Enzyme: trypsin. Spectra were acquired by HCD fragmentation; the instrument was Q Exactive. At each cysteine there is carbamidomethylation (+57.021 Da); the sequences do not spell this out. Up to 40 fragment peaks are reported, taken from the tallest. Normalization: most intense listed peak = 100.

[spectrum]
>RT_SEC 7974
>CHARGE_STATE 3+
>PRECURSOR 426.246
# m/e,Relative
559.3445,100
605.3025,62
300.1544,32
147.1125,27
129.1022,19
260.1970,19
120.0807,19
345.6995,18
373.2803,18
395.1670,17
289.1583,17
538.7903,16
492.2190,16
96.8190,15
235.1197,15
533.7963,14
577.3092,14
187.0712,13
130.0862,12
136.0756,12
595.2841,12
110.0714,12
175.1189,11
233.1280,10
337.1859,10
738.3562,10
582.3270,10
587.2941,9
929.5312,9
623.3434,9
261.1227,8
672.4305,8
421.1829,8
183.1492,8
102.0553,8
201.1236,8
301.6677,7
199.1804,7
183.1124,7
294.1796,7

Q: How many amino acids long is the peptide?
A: 12 residues in total.

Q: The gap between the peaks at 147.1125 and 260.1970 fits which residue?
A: Taking the difference yields 113.0845, in agreement with leucine or isoleucine (L/I), residue mass 113.0841.

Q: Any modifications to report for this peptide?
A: Nope.

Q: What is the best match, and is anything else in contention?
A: LPHGEAIGELLK (0.99)

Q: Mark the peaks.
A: y1 at 147.1125, y2 at 260.1970, y3 at 373.2803, y5 at 559.3445, y6 at 672.4305, y9 at 929.5312, y10^2+ at 533.7963, y11^2+ at 582.3270, b6 at 605.3025, y1-H2O at 129.1022, y1-NH3 at 130.0862, b6-H2O at 587.2941, a2 at 183.1492, a6 at 577.3092, GE internal at 187.0712, PH internal at 235.1197, IGE internal at 300.1544, HGEA internal at 395.1670, PHGE internal at 421.1829, PHGEA internal at 492.2190, imm(E) at 102.0553, imm(H) at 110.0714

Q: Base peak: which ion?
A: The peak at m/z 559.3445 comes from y5, that is, the last 5 residues (GELLK), charge 1+.

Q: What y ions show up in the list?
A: y1, y2, y3, y5, y6, y9, y10 and y11.

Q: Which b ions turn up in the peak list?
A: b6.

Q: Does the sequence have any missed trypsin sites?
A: No missed sites.